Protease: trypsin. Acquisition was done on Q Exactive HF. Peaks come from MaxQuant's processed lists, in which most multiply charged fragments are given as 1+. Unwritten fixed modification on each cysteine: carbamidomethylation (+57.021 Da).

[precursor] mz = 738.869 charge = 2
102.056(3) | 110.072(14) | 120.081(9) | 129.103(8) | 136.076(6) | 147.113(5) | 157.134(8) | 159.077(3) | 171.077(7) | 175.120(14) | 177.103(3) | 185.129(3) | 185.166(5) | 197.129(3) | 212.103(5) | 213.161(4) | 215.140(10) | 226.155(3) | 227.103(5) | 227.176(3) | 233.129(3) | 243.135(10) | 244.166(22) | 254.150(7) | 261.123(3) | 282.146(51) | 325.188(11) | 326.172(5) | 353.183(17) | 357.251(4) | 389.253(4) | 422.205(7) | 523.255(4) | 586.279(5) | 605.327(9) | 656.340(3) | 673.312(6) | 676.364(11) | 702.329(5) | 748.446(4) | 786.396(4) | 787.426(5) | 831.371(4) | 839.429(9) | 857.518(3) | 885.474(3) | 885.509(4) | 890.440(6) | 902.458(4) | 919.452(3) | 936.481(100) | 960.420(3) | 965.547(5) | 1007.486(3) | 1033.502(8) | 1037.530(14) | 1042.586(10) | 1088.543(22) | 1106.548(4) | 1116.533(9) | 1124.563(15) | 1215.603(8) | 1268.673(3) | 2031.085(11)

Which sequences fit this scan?
[-17.0265]-QVAASTPYASELTR
Estimated confidence: confident, 99%

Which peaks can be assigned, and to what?
102.056 -> imm. E | 136.076 -> imm. Y | 159.077 -> AS internal | 175.120 -> y1+ | 197.129 -> LT-H2O internal | 215.140 -> LT internal | 233.129 -> PY-CO internal | 243.135 -> EL internal | 254.150 -> a3+ | 261.123 -> PY internal | 282.146 -> b3+ | 325.188 -> a4+ | 353.183 -> b4+ | 389.253 -> y3+ | 422.205 -> b5-H2O+ | 523.255 -> b6-H2O+ | 605.327 -> y5+ | 676.364 -> y6+ | 839.429 -> y7+ | 919.452 -> y8-NH3+ | 936.481 -> y8+ | 1037.530 -> y9+ | 1106.548 -> y10-H2O+ | 1124.563 -> y10+

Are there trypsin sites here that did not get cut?
No missed sites.

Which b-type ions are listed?
b3 and b4.